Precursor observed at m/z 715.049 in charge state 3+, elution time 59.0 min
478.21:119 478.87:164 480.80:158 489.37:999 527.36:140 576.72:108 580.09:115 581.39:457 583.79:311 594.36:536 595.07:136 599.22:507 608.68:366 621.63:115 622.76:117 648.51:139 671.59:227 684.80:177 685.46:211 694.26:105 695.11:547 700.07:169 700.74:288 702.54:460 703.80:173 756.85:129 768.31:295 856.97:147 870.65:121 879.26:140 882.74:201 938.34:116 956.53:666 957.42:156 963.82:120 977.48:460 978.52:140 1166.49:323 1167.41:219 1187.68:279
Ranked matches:
  SPQTPSQMVPLPSANPPGPLK | tentative
Measured neutral mass: 2142.125 Da
Fragment annotation: y(10)++ 489.37; b(9) 956.53; y(12)++ 594.36; y(10) 977.48; b(14)-H2O++ 702.54; b(11) 1166.49; b(11)++ 583.79; b(15)++ 768.31; y(12) 1187.68; b(11) M+1 1167.41; b(9) M+1 957.42; y(10) M+1 978.52; b(10)++ 527.36; b(9)-H2O 938.34

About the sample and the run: Species sampled: Homo sapiens. Experimental condition: strain: ABC-1; material: cells; health: lung adenocarcinoma. Protease for the digest: trypsin. The mass spectrometer used was LTQ Orbitrap, with CID as the fragmentation method. Fragment m/z values are accurate only to about 0.5.